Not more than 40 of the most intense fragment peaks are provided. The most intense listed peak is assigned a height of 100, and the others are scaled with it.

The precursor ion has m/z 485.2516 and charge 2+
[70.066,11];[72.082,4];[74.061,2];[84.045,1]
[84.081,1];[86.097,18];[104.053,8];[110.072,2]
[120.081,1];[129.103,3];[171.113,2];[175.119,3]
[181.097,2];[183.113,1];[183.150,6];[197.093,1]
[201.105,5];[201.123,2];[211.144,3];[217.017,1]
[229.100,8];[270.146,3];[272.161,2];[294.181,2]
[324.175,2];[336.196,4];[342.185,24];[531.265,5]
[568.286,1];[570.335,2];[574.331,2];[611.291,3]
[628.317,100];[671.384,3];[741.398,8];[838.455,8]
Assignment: MPIPGGNQR
Assignment confidence: 99%
Mods: none; Formula: C40H68N14O12S; Monoisotopic mass: 968.4862 Da; Mass error: +2.5 ppm; Share of listed intensity explained: 84%; Backbone bonds with an ion: 5 of 8; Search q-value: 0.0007; Protein: Zinc finger and BTB domain-containing protein 38 (ZBTB38, Q8NAP3); Position in protein: 399-407; Organism: Homo sapiens; Neutral mass: 968.489 Da
Ions assigned:
70.066  imm(P)
84.045  imm(Q-NH3)
86.097  imm(L/I)
104.053  imm(M)
175.119  y1
183.150  internal PI-CO
201.105  a2
211.144  internal PI
229.100  b2
324.175  b3-H2O
342.185  b3
531.265  y5
611.291  y6-NH3
628.317  y6
741.398  y7
838.455  y8

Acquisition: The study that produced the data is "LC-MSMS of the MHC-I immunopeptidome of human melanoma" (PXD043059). The analysed material came from Homo sapiens. Sample details: extract: MHC class I immunoprecipitated peptides. Keep in mind that nobody digested this sample with a protease before measuring it. The peptides were measured on orbitrap.